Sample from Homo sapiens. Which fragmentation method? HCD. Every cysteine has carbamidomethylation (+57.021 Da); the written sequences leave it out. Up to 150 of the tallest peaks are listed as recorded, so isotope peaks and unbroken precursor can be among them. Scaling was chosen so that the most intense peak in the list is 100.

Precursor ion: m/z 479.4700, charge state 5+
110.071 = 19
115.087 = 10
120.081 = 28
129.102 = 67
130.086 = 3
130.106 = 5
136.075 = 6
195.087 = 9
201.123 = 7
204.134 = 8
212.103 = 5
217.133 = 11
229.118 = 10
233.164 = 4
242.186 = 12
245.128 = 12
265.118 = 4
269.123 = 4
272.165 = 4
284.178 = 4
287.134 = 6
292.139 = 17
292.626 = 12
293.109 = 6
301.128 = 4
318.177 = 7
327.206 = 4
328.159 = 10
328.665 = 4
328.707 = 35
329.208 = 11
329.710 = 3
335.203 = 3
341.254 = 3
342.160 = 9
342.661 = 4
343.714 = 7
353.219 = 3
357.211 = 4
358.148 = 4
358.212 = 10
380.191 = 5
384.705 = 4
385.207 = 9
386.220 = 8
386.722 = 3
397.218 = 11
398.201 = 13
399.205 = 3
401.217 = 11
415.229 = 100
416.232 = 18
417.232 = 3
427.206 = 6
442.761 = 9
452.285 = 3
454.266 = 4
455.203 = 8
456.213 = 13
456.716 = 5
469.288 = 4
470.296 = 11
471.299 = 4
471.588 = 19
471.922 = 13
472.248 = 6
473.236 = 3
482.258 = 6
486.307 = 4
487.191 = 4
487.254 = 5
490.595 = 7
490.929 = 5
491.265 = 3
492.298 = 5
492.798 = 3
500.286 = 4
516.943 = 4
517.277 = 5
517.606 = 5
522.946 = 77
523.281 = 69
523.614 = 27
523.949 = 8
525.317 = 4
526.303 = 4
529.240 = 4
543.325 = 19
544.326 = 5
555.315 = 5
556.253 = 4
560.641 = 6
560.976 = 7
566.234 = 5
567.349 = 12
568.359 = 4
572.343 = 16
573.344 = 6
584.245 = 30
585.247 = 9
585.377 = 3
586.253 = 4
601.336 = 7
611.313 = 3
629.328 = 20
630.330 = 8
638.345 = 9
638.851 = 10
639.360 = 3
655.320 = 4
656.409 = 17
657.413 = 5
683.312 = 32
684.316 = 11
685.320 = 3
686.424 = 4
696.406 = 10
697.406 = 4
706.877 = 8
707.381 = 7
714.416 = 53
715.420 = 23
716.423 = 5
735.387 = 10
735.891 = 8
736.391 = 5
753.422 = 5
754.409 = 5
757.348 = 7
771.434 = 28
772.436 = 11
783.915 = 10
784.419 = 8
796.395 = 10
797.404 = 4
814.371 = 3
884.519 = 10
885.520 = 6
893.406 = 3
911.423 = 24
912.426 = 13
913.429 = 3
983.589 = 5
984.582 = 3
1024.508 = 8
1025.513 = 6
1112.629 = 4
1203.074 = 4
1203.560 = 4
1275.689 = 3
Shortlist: {"LKVEPFLPGHYEVLDLKPNGK": "firm"}
Formula: C113H177N27O30
Calculated mass: 2392.3155 Da
Explained intensity: 77%
Bonds covered: 18 of 20
From protein: Asparagine synthetase [glutamine-hydrolyzing] (ASNS, P08243)
Protein positions: 175-195
Measured neutral mass: 2392.314 Da
Order not fixed by the main ion series: L1-K2, G20-K21
Ions assigned:
204.13: y2
318.18: y3
415.23: y4
543.33: y5
272.17: y5^2
656.41: y6
328.71: y6^2
771.43: y7
386.22: y7^2
884.52: y8
442.76: y8^2
983.59: y9
492.30: y9^2
1112.63: y10
1275.69: y11
638.35: y11^2
706.88: y12^2
471.59: y12^3
735.39: y13^2
490.60: y13^3
783.92: y14^2
522.95: y14^3
560.64: y15^3
242.19: b2
341.25: b3
470.30: b4
567.35: b5
284.18: b5^2
714.42: b6
129.10: y1-H2O
130.09: y1-NH3
397.22: y4-H2O
398.20: y4-NH3
526.30: y5-NH3
753.42: y7-H2O
754.41: y7-NH3
452.29: b4-H2O
696.41: b6-H2O
454.27: b8-NH3^2
686.42: a6
195.09: internal-GH
201.12: internal-VE-CO
212.10: internal-PN
217.13: internal-PF-CO
229.12: internal-VE
245.13: internal-PF
269.12: internal-PNG
292.14: internal-PGH
301.13: internal-HY
357.21: internal-KVE
358.15: internal-GHY
358.21: internal-PFL
455.20: internal-PGHY
473.24: internal-VEPF
487.19: internal-GHYE
487.25: internal-EPFL
529.24: internal-HYEV
584.25: internal-PGHYE
683.31: internal-PGHYEV
110.07: imm. H
120.08: imm. F
136.08: imm. Y
130.11: y1-H2O 13C
329.21: y6^2 13C
329.71: y6^2 13C2
386.72: y7^2 13C
399.21: y4-NH3 13C
416.23: y4 13C
417.23: y4 13C2
471.30: b4 13C
471.92: y12^3 13C
490.93: y13^3 13C
491.27: y13^3 13C2
492.80: y9^2 13C
523.28: y14^3 13C
523.61: y14^3 13C2
523.95: y14^3 13C3
544.33: y5 13C
560.98: y15^3 13C
585.25: internal-PGHYE 13C
586.25: internal-PGHYE 13C2
638.85: y11^2 13C
657.41: y6 13C
684.32: internal-PGHYEV 13C
685.32: internal-PGHYEV 13C2
697.41: b6-H2O 13C
707.38: y12^2 13C
715.42: b6 13C
716.42: b6 13C2
735.89: y13^2 13C
736.39: y13^2 13C2
772.44: y7 13C
784.42: y14^2 13C
885.52: y8 13C